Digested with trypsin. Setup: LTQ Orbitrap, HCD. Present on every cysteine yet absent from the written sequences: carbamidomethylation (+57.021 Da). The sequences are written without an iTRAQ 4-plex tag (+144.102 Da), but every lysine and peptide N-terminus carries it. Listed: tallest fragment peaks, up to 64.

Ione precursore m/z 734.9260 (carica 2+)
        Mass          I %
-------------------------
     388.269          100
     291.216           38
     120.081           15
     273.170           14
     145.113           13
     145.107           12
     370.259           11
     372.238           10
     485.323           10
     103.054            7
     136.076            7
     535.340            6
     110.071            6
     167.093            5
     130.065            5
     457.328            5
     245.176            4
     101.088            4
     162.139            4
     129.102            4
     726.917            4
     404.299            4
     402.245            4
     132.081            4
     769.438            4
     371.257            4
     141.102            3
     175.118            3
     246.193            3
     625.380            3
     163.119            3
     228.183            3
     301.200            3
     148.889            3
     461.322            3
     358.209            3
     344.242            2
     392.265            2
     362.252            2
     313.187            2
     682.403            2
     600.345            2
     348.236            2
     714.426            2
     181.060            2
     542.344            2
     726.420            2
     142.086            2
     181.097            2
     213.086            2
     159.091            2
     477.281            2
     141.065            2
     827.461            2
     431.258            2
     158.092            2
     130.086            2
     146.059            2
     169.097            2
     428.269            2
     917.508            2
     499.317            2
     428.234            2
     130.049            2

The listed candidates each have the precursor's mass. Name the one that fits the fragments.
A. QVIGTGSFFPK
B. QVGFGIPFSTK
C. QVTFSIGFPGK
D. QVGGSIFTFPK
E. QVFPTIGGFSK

A

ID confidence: 99%
Annotation:
mz,ion
120.081,immonium F
245.176,a1+
273.170,b1+
291.216,y1+
344.242,a2+
370.259,y2-H2O+
372.238,b2+
388.269,y2+
457.328,a3+
485.323,b3+
535.340,y3+
542.344,b4+
625.380,b5-H2O+
682.403,y4+
726.420,precursor-NH3++
769.438,y5+